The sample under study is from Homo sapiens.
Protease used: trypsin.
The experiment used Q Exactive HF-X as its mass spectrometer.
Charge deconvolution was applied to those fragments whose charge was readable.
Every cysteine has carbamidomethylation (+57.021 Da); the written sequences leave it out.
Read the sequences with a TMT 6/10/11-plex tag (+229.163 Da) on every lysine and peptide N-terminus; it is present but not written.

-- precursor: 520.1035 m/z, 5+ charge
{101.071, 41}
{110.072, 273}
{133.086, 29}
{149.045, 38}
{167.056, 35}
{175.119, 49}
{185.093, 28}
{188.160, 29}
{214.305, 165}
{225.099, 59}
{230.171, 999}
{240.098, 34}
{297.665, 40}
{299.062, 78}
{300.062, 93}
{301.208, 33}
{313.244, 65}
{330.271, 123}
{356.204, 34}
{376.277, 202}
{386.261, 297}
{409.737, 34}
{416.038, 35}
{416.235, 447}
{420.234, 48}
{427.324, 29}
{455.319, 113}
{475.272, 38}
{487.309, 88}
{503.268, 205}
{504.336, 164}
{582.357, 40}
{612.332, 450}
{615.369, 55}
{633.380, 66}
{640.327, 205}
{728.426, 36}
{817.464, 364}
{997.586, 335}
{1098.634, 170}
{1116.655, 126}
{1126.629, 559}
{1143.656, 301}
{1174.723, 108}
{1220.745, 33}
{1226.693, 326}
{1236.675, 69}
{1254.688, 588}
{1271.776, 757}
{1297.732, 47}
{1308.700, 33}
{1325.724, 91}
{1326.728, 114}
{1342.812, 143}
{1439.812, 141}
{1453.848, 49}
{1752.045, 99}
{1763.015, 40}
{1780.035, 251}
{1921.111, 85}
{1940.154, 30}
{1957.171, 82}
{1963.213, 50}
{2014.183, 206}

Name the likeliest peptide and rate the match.
  ADSHKEQAPKPSEQK: 99%

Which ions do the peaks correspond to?
376.277 = y1, 504.336 = y2, 633.380 = y3, 817.464 = y5, 1174.723 = y6, 1271.776 = y7, 1342.812 = y8, 1957.171 = y11, 301.208 = b1, 416.235 = b2, 503.268 = b3, 640.327 = b4, 997.586 = b5, 1126.629 = b6, 1254.688 = b7, 1325.724 = b8, 1780.035 = b10, 487.309 = y2-NH3, 615.369 = y3-H2O, 1453.848 = y9-NH3, 1940.154 = y11-NH3, 1236.675 = b7-H2O, 1308.700 = b8-NH3, 1763.015 = b10-NH3, 475.272 = a3, 612.332 = a4, 1098.634 = a6, 1226.693 = a7, 1297.732 = a8, 1752.045 = a10, 185.093 = int. PS, 225.099 = int. SH, 427.324 = int. PK-CO, 455.319 = int. PK, 582.357 = int. SHK, 101.071 = imm. Q, 110.072 = imm. H, 230.171 = tag ion, 1326.728 = b8 13C

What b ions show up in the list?
b1, b2, b3, b4, b5, b6, b7, b8 and b10.